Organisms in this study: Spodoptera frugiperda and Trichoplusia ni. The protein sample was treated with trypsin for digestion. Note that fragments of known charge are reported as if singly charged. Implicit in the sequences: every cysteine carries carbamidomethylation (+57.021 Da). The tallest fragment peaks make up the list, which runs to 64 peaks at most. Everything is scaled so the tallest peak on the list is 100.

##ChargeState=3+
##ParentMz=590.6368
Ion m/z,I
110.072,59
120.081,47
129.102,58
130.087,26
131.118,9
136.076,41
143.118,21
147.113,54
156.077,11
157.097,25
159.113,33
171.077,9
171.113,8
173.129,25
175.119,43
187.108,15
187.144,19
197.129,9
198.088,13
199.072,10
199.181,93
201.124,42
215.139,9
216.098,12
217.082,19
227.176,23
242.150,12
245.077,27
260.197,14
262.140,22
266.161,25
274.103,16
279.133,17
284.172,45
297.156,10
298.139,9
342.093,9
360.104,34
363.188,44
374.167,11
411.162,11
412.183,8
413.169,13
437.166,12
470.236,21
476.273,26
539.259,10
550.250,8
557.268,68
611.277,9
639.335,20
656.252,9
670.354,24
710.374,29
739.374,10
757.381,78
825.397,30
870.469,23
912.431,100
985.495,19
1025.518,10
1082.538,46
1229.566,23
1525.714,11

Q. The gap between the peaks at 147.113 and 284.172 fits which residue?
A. The spacing of 137.059 matches histidine (H), whose residue mass is 137.059.

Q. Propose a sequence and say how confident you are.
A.
1) LLQSVDEDISISGEHK - firm

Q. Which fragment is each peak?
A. imm. H = 110.072; y1-H2O = 129.102; y1-NH3 = 130.087; y1 = 147.113; internal SV-CO = 159.113; internal IS-CO = 173.129; internal SV = 187.108; internal QS-H2O = 198.088; a2 = 199.181; internal IS = 201.124; internal QS = 216.098; internal DE-CO = 217.082; b2 = 227.176; internal LQ = 242.150; internal DE = 245.077; y2-H2O = 266.161; internal SGE = 274.103; y2 = 284.172; internal DED-H2O = 342.093; internal DED = 360.104; internal SGEH = 411.162; y4 = 470.236; y5-H2O = 539.259; y5 = 557.268; b6-NH3 = 639.335; y6 = 670.354; y7-H2O = 739.374; y7 = 757.381; y8 = 870.469; y9 = 985.495; b10-H2O = 1082.538; y11 = 1229.566; y14-H2O = 1525.714